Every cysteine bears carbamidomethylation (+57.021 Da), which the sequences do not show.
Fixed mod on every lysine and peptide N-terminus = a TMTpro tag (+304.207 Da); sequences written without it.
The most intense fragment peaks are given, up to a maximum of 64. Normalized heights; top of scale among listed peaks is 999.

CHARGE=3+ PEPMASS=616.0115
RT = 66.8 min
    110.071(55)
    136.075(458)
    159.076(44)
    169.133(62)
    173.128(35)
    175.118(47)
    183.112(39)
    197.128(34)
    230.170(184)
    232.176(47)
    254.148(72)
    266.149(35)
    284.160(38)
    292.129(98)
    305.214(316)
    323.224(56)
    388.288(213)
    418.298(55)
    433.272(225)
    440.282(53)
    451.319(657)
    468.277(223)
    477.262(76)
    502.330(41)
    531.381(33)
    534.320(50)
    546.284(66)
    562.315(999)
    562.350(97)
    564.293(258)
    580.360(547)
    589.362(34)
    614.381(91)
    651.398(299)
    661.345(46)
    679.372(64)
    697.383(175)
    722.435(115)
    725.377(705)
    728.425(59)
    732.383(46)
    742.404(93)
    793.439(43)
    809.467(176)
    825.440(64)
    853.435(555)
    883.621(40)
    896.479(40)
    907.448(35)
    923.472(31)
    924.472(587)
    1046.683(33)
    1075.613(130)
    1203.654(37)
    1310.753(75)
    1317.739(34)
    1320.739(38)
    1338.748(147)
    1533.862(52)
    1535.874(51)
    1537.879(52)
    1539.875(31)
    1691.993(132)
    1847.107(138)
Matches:
  QEYQALSAAEK	near certain
Mods: only the fixed ones | Chemical formula: C69[13C]14H134N16[15N]4O26 | Monoisotopic mass: 1845.0129 Da | Precursor error: -0.1 ppm | Intensity explained: 66% | Source protein: Small ribosomal subunit protein mS27 (Mrps27, Q8BK72)
Marked peaks:
    110.071(55) "unknown"
    136.075(458) "imm. Y"
    159.076(44) "SA internal"
    169.133(62) "unknown"
    173.128(35) "unknown"
    175.118(47) "unknown"
    183.112(39) "unknown"
    197.128(34) "unknown"
    230.170(184) "unknown"
    232.176(47) "unknown"
    254.148(72) "unknown"
    266.149(35) "unknown"
    284.160(38) "unknown"
    292.129(98) "YQ internal"
    305.214(316) "intact tag"
    323.224(56) "unknown"
    388.288(213) "unknown"
    418.298(55) "unknown"
    433.272(225) "b1"
    440.282(53) "unknown"
    451.319(657) "y1"
    468.277(223) "unknown"
    477.262(76) "unknown"
    502.330(41) "unknown"
    531.381(33) "unknown"
    534.320(50) "a2"
    546.284(66) "unknown"
    562.315(999) "b2"
    562.350(97) "y2-18"
    564.293(258) "unknown"
    580.360(547) "y2"
    589.362(34) "unknown"
    614.381(91) "unknown"
    651.398(299) "y3"
    661.345(46) "unknown"
    679.372(64) "unknown"
    697.383(175) "a3"
    722.435(115) "y4"
    725.377(705) "b3"
    728.425(59) "unknown"
    732.383(46) "unknown"
    742.404(93) "unknown"
    793.439(43) "unknown"
    809.467(176) "y5"
    825.440(64) "a4"
    853.435(555) "b4"
    883.621(40) "unknown"
    896.479(40) "a5"
    907.448(35) "b5-17"
    923.472(31) "unknown"
    924.472(587) "b5"
    1046.683(33) "unknown"
    1075.613(130) "unknown"
    1203.654(37) "unknown"
    1310.753(75) "unknown"
    1317.739(34) "unknown"
    1320.739(38) "unknown"
    1338.748(147) "unknown"
    1533.862(52) "unknown"
    1535.874(51) "unknown"
    1537.879(52) "unknown"
    1539.875(31) "unknown"
    1691.993(132) "unknown"
    1847.107(138) "unknown"

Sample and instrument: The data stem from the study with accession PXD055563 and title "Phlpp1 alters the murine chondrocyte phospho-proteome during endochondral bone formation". Species: Mus musculus. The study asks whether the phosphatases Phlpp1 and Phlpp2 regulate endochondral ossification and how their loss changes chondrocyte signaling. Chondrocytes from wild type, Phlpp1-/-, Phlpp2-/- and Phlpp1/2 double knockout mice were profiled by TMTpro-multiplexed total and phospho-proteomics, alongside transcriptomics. Experimental condition: material: chondrocytes; extract: total protein (unenriched); fraction: 11. Digestion was done with trypsin. These spectra were measured on Orbitrap Fusion Lumos.